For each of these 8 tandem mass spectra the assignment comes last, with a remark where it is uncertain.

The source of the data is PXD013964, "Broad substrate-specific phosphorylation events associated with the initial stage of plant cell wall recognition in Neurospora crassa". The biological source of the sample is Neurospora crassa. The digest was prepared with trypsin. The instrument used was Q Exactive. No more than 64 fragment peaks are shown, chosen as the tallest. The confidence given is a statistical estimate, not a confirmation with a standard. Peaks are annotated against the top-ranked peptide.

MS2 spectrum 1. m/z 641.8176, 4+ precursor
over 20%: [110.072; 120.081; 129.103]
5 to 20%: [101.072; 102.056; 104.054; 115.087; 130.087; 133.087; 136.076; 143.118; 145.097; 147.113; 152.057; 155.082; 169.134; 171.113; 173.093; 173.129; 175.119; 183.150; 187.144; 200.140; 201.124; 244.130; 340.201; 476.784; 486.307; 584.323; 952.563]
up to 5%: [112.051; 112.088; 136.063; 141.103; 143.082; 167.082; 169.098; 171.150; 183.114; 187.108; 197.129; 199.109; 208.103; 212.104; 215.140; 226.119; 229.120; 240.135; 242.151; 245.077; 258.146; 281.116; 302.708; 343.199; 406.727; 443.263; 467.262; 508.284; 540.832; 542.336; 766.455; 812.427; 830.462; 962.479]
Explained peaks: 147.113 (y1 +K), 486.307 (y4 +PNK), 952.563 (y9), 476.784 (y9²⁺), 540.832 (y10²⁺ +K), 200.140 (b2 +AK), 443.263 (b5 +TAA), 542.336 (b6 +V), 129.103 (y1-H2O), 130.087 (y1-NH3), 183.114 (b2-NH3), 102.056 (immonium E)
Top candidate: AKTAAVAES(+79.97)DDEDVKPGPSKPNKK selected as M+2 - 90%
From protein: Replication factor C subunit 1 (NCU06767, Q7SCC0) | Organism: Neurospora crassa | Order not shown by the fragments: A1-K2, T3-A5, A7-V14, P16-K20, P21-K23

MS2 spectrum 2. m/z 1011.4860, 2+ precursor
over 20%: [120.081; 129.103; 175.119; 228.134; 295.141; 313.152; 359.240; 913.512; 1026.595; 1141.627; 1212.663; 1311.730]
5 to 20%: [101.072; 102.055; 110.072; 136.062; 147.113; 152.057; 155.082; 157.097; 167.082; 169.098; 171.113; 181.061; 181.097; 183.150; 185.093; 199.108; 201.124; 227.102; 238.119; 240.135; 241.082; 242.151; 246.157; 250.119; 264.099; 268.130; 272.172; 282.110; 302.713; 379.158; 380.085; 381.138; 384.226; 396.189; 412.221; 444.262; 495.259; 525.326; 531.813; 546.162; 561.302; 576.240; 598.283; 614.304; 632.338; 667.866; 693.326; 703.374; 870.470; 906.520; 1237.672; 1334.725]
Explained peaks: 175.119 (y1 +R), 246.157 (y2 +A), 359.240 (y3 +L), 561.302 (y5 +SD), 632.338 (y6 +A), 703.374 (y7 +A), 913.512 (y9 +PL), 1026.595 (y10 +L), 1141.627 (y11 +D), 1212.663 (y12 +A), 1311.730 (y13 +V), 380.085 (b3-H2O), 102.055 (a1), 295.141 (int(PSQ-H2O)), 313.152 (int(PSQ)), 412.221 (int(PSQV)), 598.283 (int(PSQVAD)), 101.072 (immonium Q)
Top candidate: EST(+79.97)PSQVADLPLAASDLAR selected as M+1 - 70%; ES(+79.97)TPSQVADLPLAASDLAR selected as M+1 - 20%
From protein: Ubiquitin-protein ligase (NCU08033, Q7SAK8) | Organism: Neurospora crassa

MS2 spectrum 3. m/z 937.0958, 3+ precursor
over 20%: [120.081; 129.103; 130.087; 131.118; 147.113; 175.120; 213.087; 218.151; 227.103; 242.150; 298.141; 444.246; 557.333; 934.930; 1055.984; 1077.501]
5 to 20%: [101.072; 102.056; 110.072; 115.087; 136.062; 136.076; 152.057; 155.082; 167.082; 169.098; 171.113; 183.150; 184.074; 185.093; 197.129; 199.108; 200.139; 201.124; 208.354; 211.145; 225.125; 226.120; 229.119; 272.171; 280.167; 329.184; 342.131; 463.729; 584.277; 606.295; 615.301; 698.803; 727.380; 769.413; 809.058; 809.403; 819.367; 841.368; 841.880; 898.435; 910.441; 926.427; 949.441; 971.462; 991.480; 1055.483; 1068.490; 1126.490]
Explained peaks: 147.113 (y1 +K), 218.151 (y2 +A), 444.246 (y4 +PE), 557.333 (y5 +I), 769.413 (y7 +PD), 809.058 (y22³⁺), 1126.490 (b20²⁺), 129.103 (y1-H2O), 130.087 (y1-NH3), 200.139 (y2-H2O), 201.124 (y2-NH3), 329.184 (y3-H2O), 934.930 (y16-NH3²⁺), 185.093 (b2-H3PO4), 606.295 (b12-H3PO4²⁺), 841.368 (b16-H3PO4²⁺), 971.462 (b18-H3PO4²⁺), 1077.501 (b20-H3PO4²⁺), 155.082 (int(PG)), 171.113 (int(TP-CO)), 183.150 (int(IP-CO)), 199.108 (int(TP)), 211.145 (int(IP)), 213.087 (int(PD)), 227.103 (int(EP)), 229.119 (int(DL)), 298.141 (int(PEA)), 342.131 (int(DEP)), 102.056 (immonium E), 120.081 (immonium F)
Top candidate: TT(+79.97)TPGRGTARDDEPEDLFPDIPEAK selected as M+1 - 40%; TTT(+79.97)PGRGTARDDEPEDLFPDIPEAK selected as M+1 - 25%; T(+79.97)TTPGRGTARDDEPEDLFPDIPEAK selected as M+1 - 20%
From protein: DUF8032 domain-containing protein (NCU02644, V5IQU8) | Organism: Neurospora crassa

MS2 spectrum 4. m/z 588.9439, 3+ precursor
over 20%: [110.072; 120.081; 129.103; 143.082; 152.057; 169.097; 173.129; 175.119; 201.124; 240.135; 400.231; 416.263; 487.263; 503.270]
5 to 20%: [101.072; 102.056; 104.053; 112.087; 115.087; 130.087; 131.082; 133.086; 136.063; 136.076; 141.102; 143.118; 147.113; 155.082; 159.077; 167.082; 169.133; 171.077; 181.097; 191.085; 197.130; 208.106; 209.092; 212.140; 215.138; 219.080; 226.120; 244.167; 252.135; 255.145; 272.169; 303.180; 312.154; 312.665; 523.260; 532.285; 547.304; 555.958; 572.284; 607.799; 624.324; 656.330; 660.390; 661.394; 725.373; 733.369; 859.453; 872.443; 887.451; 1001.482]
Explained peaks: 175.119 (y1 +R), 303.180 (y3 +AG), 400.231 (y4 +P), 487.263 (y5 +S), 624.324 (y6 +H), 312.665 (y6²⁺), 725.373 (y7 +T), 872.443 (y8 +F), 1001.482 (y9 +E), 572.284 (y11²⁺ +AA), 607.799 (y12²⁺ +A), 656.330 (y13²⁺ +P), 201.124 (b2 +SL), 733.369 (y15-H3PO4²⁺), 173.129 (a2), 244.167 (a3), 555.958 (precursor-H3PO4³⁺), 115.087 (int(AA-CO)), 141.102 (int(PA-CO)), 143.082 (int(AA)), 169.097 (int(PA)), 226.120 (int(PAG)), 240.135 (int(PAA)), 102.056 (immonium E), 110.072 (immonium H), 112.087 (immonium R-NH3), 120.081 (immonium F)
Top candidate: SLAT(+79.97)PAAAEFTHSPAGR selected as M+1 - 99%
From protein: Uncharacterized protein (NCU00388, Q7RYS2) | Organism: Neurospora crassa | Order not shown by the fragments: S1-L2, A3-T4, A15-G16

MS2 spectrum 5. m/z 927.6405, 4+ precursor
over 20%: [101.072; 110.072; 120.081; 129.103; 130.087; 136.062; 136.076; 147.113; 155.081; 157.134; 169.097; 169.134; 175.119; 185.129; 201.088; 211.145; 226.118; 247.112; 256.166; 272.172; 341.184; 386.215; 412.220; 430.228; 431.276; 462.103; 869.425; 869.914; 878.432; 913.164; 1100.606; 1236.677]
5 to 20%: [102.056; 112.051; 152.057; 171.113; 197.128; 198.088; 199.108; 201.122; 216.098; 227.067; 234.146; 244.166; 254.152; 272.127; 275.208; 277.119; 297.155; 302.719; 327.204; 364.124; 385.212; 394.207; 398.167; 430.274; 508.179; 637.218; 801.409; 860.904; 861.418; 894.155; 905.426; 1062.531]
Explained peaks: 147.113 (y1 +K), 275.208 (y2 +K), 801.409 (y7), 185.129 (b2 +AL), 256.166 (b3 +A), 129.103 (y1-H2O), 130.087 (y1-NH3), 157.134 (a2), 198.088 (int(SGA-H2O)), 216.098 (int(SGA)), 226.118 (int(GAP)), 272.127 (int(AEA)), 398.167 (int(APND)), 101.072 (immonium Q), 102.056 (immonium E), 110.072 (immonium H)
Top candidate: ALALAEAES(+79.97)QPVTES(+79.97)EAAHDEHEDSGAPNDAEKK selected as M+1 - 20%; ALALAEAES(+79.97)QPVTESEAAHDEHEDS(+79.97)GAPNDAEKK selected as M+1 - 10%; ALALAEAES(+79.97)QPVT(+79.97)ESEAAHDEHEDSGAPNDAEKK selected as M+1 - 10%; ALALAEAESQPVTES(+79.97)EAAHDEHEDS(+79.97)GAPNDAEKK selected as M+1 - 5%

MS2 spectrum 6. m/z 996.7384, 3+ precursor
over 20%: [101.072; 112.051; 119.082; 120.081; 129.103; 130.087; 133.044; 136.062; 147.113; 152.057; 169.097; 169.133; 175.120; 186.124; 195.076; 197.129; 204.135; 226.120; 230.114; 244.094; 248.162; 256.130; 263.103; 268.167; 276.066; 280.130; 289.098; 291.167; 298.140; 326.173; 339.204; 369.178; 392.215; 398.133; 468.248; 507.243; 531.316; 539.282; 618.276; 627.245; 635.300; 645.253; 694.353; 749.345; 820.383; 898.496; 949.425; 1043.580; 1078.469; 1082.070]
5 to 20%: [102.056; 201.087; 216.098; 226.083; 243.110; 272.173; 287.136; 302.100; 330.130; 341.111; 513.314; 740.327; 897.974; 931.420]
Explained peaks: 147.113 (y1 +K), 204.135 (y2 +G), 291.167 (y3 +S), 392.215 (y4 +T), 507.243 (y5 +D), 635.300 (y6 +Q), 749.345 (y7 +N), 820.383 (y8 +A), 949.425 (y9 +E), 1078.469 (y10 +E), 230.114 (b2 +TQ), 287.136 (b3 +G), 645.253 (b7), 129.103 (y1-H2O), 130.087 (y1-NH3), 186.124 (y2-H2O), 618.276 (y6-NH3), 931.420 (y9-H2O), 627.245 (b7-H2O), 740.327 (b8-H2O), 201.087 (int(EA)), 216.098 (int(QS)), 226.083 (int(NE-H2O)), 243.110 (int(NQ)), 244.094 (int(NE)), 263.103 (int(FD)), 276.066 (int(DC(+57.02))), 289.098 (int(C(+57.02)Q)), 302.100 (int(N(+0.98)GE)), 330.130 (int(EEA)), 101.072 (immonium Q), 102.056 (immonium E), 120.081 (immonium F), 133.044 (immonium C(cam))
Top candidate: TQGGN(+0.98)GEIEGTFDC(+57.02)QSNNEEANQDTSGK - 85%
From protein: Clock-controlled gene-15 (ccg-15, Q1K6S6) | Organism: Neurospora crassa | Order not shown by the fragments: T1-Q2, G4-E7, I8-N18

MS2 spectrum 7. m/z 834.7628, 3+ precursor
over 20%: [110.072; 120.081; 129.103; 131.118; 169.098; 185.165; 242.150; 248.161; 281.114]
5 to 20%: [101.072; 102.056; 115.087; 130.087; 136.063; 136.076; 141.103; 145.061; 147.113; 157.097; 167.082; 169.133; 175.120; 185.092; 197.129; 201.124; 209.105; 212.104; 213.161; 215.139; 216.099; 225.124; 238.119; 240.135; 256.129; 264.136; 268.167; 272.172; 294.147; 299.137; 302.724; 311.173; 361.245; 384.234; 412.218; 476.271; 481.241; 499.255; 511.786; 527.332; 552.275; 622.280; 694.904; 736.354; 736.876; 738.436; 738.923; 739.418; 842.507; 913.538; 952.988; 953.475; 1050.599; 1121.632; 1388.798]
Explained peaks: 147.113 (y1 +K), 248.161 (y2 +T), 361.245 (y3 +I), 476.271 (y4 +D), 842.507 (y8), 913.538 (y9 +A), 1050.599 (y10 +H), 1121.632 (y11 +A), 1388.798 (y14 +PAV), 694.904 (y14²⁺), 242.150 (b2 +IQ), 129.103 (y1-H2O), 130.087 (y1-NH3), 384.234 (y7-H2O²⁺), 225.124 (b2-NH3), 311.173 (b3-H2O), 412.218 (b4-H2O), 499.255 (b5-H2O), 216.099 (int(SGA)), 268.167 (int(PAV)), 101.072 (immonium Q), 110.072 (immonium H)
Top candidate: IQSTSSGATLS(+79.97)PAVAHAGPVIDITK selected as M+1 - 45%; IQS(+79.97)TSSGATLSPAVAHAGPVIDITK selected as M+1 - 15%; IQSTS(+79.97)SGATLSPAVAHAGPVIDITK selected as M+1 - 5%; IQSTSSGAT(+79.97)LSPAVAHAGPVIDITK selected as M+1 - 5%

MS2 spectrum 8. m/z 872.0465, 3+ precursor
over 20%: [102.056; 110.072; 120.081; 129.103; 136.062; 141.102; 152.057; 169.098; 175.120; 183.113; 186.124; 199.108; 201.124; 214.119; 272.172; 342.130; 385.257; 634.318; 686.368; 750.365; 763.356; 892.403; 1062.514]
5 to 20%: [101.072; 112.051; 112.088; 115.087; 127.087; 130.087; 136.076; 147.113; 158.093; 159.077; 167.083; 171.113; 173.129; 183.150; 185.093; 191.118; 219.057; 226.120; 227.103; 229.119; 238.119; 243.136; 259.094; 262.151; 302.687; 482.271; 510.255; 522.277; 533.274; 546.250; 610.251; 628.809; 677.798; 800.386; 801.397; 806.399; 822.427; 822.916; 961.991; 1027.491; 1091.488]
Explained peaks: 175.120 (y1 +R), 533.274 (y5), 634.318 (y6 +T), 763.356 (y7 +E), 892.403 (y8 +E), 1062.514 (y10 +GL), 229.119 (b2 +ID), 610.251 (b5 +EHD), 158.093 (y1-NH3), 510.255 (b9-H3PO4²⁺), 677.798 (b12-H3PO4²⁺), 201.124 (a2), 102.056 (immonium E), 110.072 (immonium H), 112.088 (immonium R-NH3)
Top candidate: IDEHDIARS(+79.97)PGT(+79.97)VGLEETGSVDR selected as M+1 - 90%
From protein: Trehalose-phosphatase (NCU05041, Q7RX47) | Organism: Neurospora crassa | Order not shown by the fragments: I1-D2, E3-D5, I6-V13, G14-L15, G19-D22